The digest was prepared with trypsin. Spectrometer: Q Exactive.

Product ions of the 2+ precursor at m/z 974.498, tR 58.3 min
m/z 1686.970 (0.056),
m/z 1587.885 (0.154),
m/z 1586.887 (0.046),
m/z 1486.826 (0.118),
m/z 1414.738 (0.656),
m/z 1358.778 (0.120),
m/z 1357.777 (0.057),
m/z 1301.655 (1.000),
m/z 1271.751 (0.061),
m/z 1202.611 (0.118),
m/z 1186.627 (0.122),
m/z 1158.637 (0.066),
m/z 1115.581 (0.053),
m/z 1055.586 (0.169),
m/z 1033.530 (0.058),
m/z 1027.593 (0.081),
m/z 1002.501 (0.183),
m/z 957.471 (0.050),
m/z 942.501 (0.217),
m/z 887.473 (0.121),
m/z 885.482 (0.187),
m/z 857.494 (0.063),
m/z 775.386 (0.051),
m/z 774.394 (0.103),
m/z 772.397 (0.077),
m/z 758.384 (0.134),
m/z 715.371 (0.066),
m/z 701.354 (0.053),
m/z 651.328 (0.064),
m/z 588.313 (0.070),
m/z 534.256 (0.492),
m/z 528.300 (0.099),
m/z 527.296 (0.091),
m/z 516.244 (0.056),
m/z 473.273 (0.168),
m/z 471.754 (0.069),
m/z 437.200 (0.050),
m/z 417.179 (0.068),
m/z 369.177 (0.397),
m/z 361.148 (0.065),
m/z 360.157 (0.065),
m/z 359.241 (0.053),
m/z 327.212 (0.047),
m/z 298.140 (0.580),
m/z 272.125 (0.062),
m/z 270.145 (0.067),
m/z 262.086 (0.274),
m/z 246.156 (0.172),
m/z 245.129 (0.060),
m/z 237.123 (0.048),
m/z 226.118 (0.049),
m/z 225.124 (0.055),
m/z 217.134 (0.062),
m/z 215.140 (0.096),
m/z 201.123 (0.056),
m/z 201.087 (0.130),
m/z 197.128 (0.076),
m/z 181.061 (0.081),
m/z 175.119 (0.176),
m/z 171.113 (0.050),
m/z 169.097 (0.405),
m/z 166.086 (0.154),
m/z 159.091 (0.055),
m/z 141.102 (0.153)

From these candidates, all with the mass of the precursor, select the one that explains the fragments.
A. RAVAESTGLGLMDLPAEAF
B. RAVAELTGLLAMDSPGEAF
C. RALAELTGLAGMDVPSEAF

Option A. How many b and y ions match? 17 for A, 4 for B and 3 for C.

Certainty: 99%
Explained peaks: 141.102 [internal-PA-CO], 166.086 [y1], 169.097 [internal-PA], 171.113 [internal-AV], 201.087 [internal-AE], 237.123 [y2], 272.125 [internal-AEA], 298.140 [internal-PAE], 327.212 [b3], 360.157 [internal-LMD], 369.177 [internal-PAEA], 417.179 [internal-GLMD], 437.200 [y4], 471.754 [b10++], 516.244 [y5-H2O], 527.296 [b5], 528.300 [b11++], 534.256 [y5], 651.328 [b13++], 715.371 [b7], 772.397 [b8], 885.482 [b9], 942.501 [b10], 1027.593 [a11], 1055.586 [b11], 1158.637 [a12], 1186.627 [b12], 1301.655 [b13], 1414.738 [b14]